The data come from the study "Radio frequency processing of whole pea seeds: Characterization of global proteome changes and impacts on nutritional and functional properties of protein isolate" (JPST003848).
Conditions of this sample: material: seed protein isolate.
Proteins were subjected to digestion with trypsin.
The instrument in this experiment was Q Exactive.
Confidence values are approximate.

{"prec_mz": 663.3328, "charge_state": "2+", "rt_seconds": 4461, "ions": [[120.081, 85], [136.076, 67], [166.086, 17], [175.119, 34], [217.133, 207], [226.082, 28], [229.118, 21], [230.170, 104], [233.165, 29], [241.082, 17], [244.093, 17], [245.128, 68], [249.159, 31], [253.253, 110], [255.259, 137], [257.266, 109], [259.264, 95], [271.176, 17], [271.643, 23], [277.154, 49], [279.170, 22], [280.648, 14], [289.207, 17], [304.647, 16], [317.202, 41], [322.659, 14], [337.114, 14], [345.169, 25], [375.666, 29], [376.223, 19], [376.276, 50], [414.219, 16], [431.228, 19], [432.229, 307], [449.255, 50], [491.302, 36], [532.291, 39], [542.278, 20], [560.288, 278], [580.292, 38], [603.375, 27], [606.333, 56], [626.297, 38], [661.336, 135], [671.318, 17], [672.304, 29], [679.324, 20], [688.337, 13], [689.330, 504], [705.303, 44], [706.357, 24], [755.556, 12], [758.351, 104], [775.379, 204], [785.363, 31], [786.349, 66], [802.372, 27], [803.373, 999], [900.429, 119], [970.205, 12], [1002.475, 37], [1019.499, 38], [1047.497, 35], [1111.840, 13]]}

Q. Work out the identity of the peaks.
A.
  166.086 y1
  279.170 y2
  317.202 b1
  432.229 b2
  560.288 b3
  689.330 b4
  803.373 b5
  900.429 b6
  1047.497 b7
  414.219 b2-H2O
  542.278 b3-H2O
  671.318 b4-H2O
  672.304 b4-NH3
  785.363 b5-H2O
  786.349 b5-NH3
  289.207 a1
  532.291 a3
  661.336 a4
  775.379 a5
  1019.499 a7
  217.133 internal PF-CO
  244.093 internal DQ
  245.128 internal PF
  120.081 Imm-F
  230.170 intact tag

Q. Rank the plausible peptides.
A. [TMT6plex]-SDQENPFIF
Conf.: very high, 99%
Lower-ranked matches: none found

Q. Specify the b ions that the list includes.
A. b1, b2, b3, b4, b5, b6 and b7.

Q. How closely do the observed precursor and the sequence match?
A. Error +0.6 ppm vs. calculated m/z 663.3324.